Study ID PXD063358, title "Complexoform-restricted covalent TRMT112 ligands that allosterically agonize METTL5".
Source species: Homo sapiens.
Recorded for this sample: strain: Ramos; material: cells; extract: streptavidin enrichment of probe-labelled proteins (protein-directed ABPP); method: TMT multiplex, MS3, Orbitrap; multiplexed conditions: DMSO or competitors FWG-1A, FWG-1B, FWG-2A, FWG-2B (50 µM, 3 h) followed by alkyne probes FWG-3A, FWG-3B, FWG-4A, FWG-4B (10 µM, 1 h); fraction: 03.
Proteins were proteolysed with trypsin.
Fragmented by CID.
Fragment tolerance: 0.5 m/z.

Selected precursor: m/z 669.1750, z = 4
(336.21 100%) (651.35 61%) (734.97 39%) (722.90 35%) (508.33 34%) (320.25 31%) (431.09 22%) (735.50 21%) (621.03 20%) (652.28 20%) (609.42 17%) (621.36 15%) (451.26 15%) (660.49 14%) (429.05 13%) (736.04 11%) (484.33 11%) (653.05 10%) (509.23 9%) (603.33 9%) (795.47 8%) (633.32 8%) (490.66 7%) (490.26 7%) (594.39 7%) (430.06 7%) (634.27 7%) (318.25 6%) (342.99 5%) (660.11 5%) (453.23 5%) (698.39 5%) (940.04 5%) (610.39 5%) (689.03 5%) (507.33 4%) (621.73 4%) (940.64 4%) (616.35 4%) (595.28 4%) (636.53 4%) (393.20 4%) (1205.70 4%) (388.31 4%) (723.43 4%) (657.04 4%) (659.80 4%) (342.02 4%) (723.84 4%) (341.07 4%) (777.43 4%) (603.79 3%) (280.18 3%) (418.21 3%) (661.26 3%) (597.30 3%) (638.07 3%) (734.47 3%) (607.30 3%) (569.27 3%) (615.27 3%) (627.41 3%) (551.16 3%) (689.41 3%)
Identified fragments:
b1 418.21
y1 451.26
y2 508.33
y2 isotope 509.23
y8^2+ 603.33
y3 609.42
y3 isotope 610.39
b8^2+ 734.97
y4-H2O 777.43
y4 795.47
y8 1205.70
Top candidate: (tmtpro)-LPPPTILK(tmtpro)PVTLWTGK(tmtpro) 90%
Mods: a TMTpro tag on the N-terminus, a TMTpro tag on K8 and a TMTpro tag on K16
Molecular formula: C110[13C]21H216N22[15N]6O29
Theoretical neutral mass: 2672.6815 Da
Precursor mass error: -3.9 ppm
Explained intensity: 21%
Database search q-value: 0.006
Neutral mass: 2672.671 Da
Order not shown by the fragments: P2-K8, P9-L12